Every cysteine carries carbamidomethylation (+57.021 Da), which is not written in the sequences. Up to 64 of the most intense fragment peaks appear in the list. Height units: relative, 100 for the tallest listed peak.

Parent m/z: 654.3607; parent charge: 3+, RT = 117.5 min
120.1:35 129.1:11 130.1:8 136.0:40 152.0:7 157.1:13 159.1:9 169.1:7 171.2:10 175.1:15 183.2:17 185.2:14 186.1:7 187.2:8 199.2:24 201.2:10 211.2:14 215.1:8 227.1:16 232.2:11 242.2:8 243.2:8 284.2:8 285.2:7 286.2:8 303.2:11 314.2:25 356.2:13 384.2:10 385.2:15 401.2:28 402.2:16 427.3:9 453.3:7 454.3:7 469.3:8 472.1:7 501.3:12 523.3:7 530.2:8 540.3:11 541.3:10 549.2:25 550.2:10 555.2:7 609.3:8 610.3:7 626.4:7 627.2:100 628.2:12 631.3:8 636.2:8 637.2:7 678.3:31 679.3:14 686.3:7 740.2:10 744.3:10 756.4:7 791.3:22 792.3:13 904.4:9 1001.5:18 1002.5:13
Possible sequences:
#1 ALGQVAWSFPLIEFVAGR (99%)
Modified residues: none
Calculated monoisotopic mass: 1960.0571 Da
Precursor mass error: +1.6 ppm
Matched intensity: 42%
Bond coverage: 12 of 17
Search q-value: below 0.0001
Residues whose order the peaks leave open: A1-L2, Q4-V5, W7-F9, F14-V15
Identified fragments:
120.1,imm F
152.0,y3++
157.1,a2 or y1-H2O
159.1,imm W
175.1,y1
185.2,b2
215.1,y2-NH3
232.2,y2
242.2,b3
286.2,y3-NH3
303.2,y3
384.2,y4-H2O
385.2,y4-NH3
469.3,b5
501.3,y9++
523.3,b6-NH3
540.3,b6
549.2,y5
550.2,y5 isotope
609.3,y11-H2O++
678.3,y6
679.3,y6 isotope
791.3,y7
792.3,y7 isotope
904.4,y8
1001.5,y9
1002.5,y9 isotope

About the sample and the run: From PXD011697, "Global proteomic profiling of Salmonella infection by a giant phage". The biological source of the sample is Salmonella phage SPN3US. Recorded for this sample: material: cells; medium: M9CA medium with glucose. Digest: trypsin. Instrument used: Orbitrap Fusion Lumos. Low-resolution MS/MS; allow 0.5 m/z on fragment masses.